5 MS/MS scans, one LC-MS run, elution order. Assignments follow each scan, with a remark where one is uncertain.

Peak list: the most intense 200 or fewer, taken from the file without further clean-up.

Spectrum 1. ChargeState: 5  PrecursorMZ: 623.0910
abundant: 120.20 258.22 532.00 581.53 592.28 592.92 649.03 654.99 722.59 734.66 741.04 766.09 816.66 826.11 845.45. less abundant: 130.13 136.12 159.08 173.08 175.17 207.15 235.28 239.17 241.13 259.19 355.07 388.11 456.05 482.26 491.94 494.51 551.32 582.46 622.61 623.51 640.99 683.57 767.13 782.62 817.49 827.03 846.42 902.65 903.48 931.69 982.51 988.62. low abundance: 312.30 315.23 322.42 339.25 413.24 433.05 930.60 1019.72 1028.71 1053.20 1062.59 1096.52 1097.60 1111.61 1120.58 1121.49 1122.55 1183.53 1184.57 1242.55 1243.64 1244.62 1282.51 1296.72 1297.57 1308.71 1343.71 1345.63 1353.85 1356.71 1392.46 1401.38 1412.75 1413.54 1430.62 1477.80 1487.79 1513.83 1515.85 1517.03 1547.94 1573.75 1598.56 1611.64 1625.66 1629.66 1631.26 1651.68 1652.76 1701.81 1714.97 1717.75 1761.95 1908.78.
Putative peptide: HTMHVGR[Methyl]GGDVFGDTSFLSNHGGSSGSTHR (moderate, 75%) / none of these (very low, 25%)
Peaks accounted for:
- 120.20: F immonium
- 175.17: y1
- 207.15: y3^2+
- 239.17: b2
- 312.30: y2
- 413.24: y3
- 482.26: y4-18
- 491.94: y10^2+
- 532.00: b10^2+
- 581.53: b11^2+
- 592.28: y12^2+
- 649.03: y13^2+
- 654.99: b12^2+
- 683.57: b13^2+
- 722.59: y21^3+ or y14^2+
- 741.04: b14^2+
- 766.09: y15^2+
- 782.62: b15-18^2+
- 816.66: y16^2+
- 826.11: b16-18^2+
- 845.45: y9
- 846.42: y9 isotope
- 902.65: y18^2+
- 930.60: b9-17
- 982.51: y10
- 1062.59: b10
- 1096.52: y11
- 1111.61: y22^2+
- 1183.53: y12
- 1184.57: y12 isotope

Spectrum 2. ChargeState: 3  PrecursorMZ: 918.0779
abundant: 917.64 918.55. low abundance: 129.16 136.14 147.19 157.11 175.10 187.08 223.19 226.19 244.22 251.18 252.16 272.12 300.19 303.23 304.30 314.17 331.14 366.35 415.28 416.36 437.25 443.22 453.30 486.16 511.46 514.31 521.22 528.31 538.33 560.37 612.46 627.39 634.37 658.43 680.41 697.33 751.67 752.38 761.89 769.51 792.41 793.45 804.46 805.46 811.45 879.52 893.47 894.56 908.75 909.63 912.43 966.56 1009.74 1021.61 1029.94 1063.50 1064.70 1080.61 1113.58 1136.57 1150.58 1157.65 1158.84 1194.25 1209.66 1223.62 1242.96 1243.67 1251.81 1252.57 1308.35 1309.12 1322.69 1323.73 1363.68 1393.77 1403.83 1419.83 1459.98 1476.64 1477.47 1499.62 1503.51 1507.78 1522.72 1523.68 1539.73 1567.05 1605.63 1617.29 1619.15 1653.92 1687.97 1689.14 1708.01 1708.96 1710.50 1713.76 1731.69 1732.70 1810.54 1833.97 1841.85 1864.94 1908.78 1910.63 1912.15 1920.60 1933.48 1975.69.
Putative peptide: HLDACE[-18.0106]TM[+15.9949]GNATAICSDKTGTLTMNR (very low, 15%) / HLDACET[-18.0106]M[+15.9949]GNATAICSDKTGTLTMNR (very low, 10%) / HLDACETM[+15.9949]GNAT[-18.0106]AICSDKTGTLTMNR (very low, 5%) / none of these (moderate, 70%)
Peaks accounted for for the first candidate:
- 157.11: y1-18
- 175.10: y1
- 223.19: a2
- 251.18: b2
- 272.12: y2-17
- 366.35: b3
- 437.25: b4
- 511.46: y9^2+
- 521.22: y4
- 538.33: y15^3+
- 612.46: y11^2+
- 634.37: y5
- 752.38: b7
- 792.41: y7
- 793.45: y7 isotope
- 893.47: y8
- 894.56: y8 isotope
- 912.43: precursor-18^3+
- 1009.74: b20^2+
- 1021.61: y9
- 1136.57: y10
- 1158.84: y22^2+
- 1194.25: y23^2+
- 1223.62: y11
- 1251.81: y24^2+
- 1308.35: y25^2+
- 1731.69: b17

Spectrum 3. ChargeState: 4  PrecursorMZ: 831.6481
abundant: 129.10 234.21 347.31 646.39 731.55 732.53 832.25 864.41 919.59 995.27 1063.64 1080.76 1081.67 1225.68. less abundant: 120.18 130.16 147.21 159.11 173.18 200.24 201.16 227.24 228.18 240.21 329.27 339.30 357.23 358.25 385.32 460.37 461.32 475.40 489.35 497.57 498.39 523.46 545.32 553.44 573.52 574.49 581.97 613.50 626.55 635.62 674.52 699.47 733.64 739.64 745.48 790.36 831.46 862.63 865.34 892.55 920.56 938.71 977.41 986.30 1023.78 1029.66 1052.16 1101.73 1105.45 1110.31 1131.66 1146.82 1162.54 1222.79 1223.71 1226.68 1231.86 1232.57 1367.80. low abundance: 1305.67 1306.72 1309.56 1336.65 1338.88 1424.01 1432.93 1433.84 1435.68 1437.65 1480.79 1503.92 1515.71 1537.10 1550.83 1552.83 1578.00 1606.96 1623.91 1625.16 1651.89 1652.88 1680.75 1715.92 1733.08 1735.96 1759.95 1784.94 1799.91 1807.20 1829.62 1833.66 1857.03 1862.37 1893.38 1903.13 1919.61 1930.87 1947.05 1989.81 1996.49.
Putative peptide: KE[-18.0106]SESCDCLQGFQLTHSLGGGTGSGMGTLLISK (very low, 10%) / KESE[-18.0106]SCDCLQGFQLTHSLGGGTGSGMGTLLISK (very low, 10%) / KESESCD[-18.0106]CLQGFQLTHSLGGGTGSGMGTLLISK (very low, 10%) / KESES[-18.0106]CDCLQGFQLTHSLGGGTGSGMGTLLISK (very low, 5%) / none of these (moderate, 65%)
Peaks accounted for for the first candidate:
- 120.18: F immonium
- 129.10: y1-18
- 147.21: y1
- 234.21: y2
- 240.21: b2
- 329.27: y3-18
- 347.31: y3
- 460.37: y4
- 461.32: y4 isotope
- 489.35: b9^2+
- 553.44: b10^2+
- 573.52: y5
- 574.49: y5 isotope
- 581.97: b11^2+
- 646.39: b6
- 674.52: y6
- 731.55: y7
- 732.53: y7 isotope
- 862.63: y8
- 864.41: b8
- 865.34: b8 isotope
- 919.59: y9
- 920.56: y9 isotope
- 938.71: b17^2+
- 977.41: b9
- 986.30: b18-18^2+
- 995.27: b18^2+
- 1023.78: b19^2+
- 1052.16: b20^2+
- 1063.64: y11
- 1080.76: b21^2+
- 1081.67: y22^2+
- 1105.45: b10
- 1110.31: y23^2+
- 1162.54: b11
- 1222.79: b25-18^2+
- 1231.86: b25^2+
- 1309.56: b12
- 1432.93: b29^2+
- 1437.65: b13
- 1550.83: b14

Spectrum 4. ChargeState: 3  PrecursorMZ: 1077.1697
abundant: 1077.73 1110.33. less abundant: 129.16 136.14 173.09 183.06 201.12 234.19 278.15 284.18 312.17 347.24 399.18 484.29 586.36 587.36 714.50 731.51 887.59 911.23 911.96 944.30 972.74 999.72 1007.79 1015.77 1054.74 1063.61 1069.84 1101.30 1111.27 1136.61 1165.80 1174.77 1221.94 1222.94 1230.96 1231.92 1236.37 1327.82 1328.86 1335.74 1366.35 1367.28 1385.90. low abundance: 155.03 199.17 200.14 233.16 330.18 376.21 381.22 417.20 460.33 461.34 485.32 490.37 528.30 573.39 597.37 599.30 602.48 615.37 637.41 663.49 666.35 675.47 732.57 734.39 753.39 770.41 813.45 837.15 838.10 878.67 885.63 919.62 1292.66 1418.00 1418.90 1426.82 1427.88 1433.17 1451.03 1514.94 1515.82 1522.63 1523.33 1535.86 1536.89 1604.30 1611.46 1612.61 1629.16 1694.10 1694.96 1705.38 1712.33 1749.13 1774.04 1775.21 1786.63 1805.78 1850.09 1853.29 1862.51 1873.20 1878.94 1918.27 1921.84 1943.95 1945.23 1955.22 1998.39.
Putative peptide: EAESC[+31.9898]DCLQGFQLTHSLGGGTGSGMGTLLISK (very low, 15%) / EAESC[+31.9898]DCLQGFQLTHSLGGGTGSGMGTLLLSK (very low, 15%) / EAESCDC[+31.9898]LQGFQLTHSLGGGTGSGMGTLLISK (very low, 15%) / none of these (low, 55%)
Peaks accounted for for the first candidate:
- 129.16: y1-18
- 173.09: a2
- 183.06: b2-18
- 201.12: b2
- 234.19: y2
- 312.17: b3-18
- 330.18: b3
- 347.24: y3
- 399.18: b4-18
- 417.20: b4
- 460.33: y4
- 573.39: y5
- 714.50: y7-17
- 731.51: y7
- 732.57: y7 isotope
- 770.41: b7
- 837.15: y18^2+
- 878.67: y19-18^2+
- 887.59: y19^2+
- 919.62: y9
- 944.30: y20^2+
- 1063.61: y11
- 1101.30: y23-18^2+
- 1110.33: y23^2+
- 1221.94: y25-18^2+ or y13
- 1230.96: y25^2+
- 1328.86: b27^2+
- 1335.74: y15
- 1385.90: b28^2+
- 1433.17: b29-18^2+
- 1451.03: y29^2+
- 1535.86: y17
- 1536.89: y17 isotope
- 1774.04: y19
- 1775.21: y19 isotope

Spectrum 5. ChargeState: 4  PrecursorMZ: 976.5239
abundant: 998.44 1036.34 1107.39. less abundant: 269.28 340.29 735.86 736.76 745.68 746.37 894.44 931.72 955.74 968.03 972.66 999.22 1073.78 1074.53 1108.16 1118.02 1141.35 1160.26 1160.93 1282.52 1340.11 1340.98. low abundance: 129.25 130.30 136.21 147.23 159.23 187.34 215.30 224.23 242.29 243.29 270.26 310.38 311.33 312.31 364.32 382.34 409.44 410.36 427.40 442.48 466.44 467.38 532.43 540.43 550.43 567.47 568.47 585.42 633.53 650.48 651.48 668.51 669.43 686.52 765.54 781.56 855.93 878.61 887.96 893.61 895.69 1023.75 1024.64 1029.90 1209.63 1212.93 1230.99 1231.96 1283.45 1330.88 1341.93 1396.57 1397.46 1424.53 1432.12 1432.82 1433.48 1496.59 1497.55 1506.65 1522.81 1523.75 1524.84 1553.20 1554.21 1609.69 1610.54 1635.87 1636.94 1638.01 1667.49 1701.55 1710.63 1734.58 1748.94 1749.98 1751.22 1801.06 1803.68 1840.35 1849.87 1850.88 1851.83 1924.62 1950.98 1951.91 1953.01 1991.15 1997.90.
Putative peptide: D[-18.0106]GNASGTTLLEALDCILPPTRPTDKPLRLPLQDVYK (very low, 35%) / none of these (moderate, 65%)
Peaks accounted for:
- 129.25: y1-18
- 147.23: y1
- 269.28: b3
- 310.38: y2
- 312.31: a4
- 340.29: b4
- 409.44: y3
- 410.36: b5-17
- 427.40: b5
- 466.44: b6-18
- 567.47: b7-18
- 568.47: b7-17
- 585.42: b7
- 668.51: b8-18
- 686.52: b8
- 735.86: y12^2+
- 745.68: y19^3+
- 765.54: y6
- 781.56: b9-18
- 894.44: b10-18
- 1023.75: b11-18
- 1107.39: y29^3+
- 1118.02: y19^2+
- 1160.26: b23^2+
- 1230.99: y21^2+
- 1282.52: y22^2+
- 1340.11: y23^2+
- 1396.57: y24^2+
- 1432.12: y25^2+
- 1496.59: y26^2+
- 1553.20: y27^2+

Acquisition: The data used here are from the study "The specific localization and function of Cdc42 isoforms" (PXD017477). The analysed material came from Homo sapiens. GFP-Trap pull-down from transfected HEK cell lysates, on-bead trypsin/LysC digestion, C18 StageTip desalting; nanoLC C18 50 cm, 100 min gradient, Orbitrap Fusion with HCD and ion-trap MS/MS; Sequest HT/Proteome Discoverer search results (.msf). Recorded for this sample: strain: HEK; material: cell lysate; extract: GFP-Trap immunoprecipitation, on-bead trypsin/LysC digest; time: 2 days after transfection. Enzyme used for proteolysis: trypsin. These are HCD spectra acquired on Orbitrap Fusion. Fragment masses are of low resolution, good to about 0.5 m/z.